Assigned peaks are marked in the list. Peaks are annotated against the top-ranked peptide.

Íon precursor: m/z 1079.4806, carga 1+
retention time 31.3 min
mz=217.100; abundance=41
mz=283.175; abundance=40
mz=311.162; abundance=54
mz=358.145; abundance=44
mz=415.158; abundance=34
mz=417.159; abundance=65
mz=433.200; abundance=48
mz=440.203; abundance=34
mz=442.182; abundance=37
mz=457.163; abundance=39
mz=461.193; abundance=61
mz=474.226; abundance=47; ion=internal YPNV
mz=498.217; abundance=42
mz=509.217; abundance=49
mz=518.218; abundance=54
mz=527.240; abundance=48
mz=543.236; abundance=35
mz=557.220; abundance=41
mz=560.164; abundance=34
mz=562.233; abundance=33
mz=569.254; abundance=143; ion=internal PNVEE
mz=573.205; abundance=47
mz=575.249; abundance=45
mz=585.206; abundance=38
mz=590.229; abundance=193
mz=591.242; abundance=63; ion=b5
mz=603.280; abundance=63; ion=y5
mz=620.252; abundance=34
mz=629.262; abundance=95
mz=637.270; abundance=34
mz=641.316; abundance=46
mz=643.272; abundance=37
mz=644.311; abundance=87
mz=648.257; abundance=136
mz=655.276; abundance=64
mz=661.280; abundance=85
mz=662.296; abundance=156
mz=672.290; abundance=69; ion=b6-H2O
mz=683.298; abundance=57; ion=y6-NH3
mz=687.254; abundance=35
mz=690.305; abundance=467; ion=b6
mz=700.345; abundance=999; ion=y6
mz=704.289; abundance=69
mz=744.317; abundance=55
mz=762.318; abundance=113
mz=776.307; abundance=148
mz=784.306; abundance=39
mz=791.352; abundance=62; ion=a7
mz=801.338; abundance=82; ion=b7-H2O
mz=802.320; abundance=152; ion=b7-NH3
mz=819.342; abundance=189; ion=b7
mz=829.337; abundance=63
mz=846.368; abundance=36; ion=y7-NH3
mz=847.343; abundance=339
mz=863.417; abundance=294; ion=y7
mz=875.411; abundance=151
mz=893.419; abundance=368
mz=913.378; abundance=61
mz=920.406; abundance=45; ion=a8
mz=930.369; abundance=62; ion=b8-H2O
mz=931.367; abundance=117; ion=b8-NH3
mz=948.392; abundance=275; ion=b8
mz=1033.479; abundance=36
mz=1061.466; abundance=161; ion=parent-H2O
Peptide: SEYPNVEEL [99%]
Mods: none
Calculated mass: 1078.4819 Da
Share of listed intensity explained: 50%
Bond coverage: 7 of 8
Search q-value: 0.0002
Protein match: Rho guanine nucleotide exchange factor 12 (ARHGEF12, Q9NZN5)
Measured neutral mass: 1078.473 Da

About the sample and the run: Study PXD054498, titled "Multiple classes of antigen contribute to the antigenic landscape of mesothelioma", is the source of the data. In terms of species, the sample is from Homo sapiens. Sample details: material: pleural effusion cells; clinical group: epithelioid malignant pleural mesothelioma; extract: HLA class I peptides (W6/32 immunoprecipitation). Note that the peptides were measured with no protease digestion. Recorded on Bruker Daltonics timsTOF series.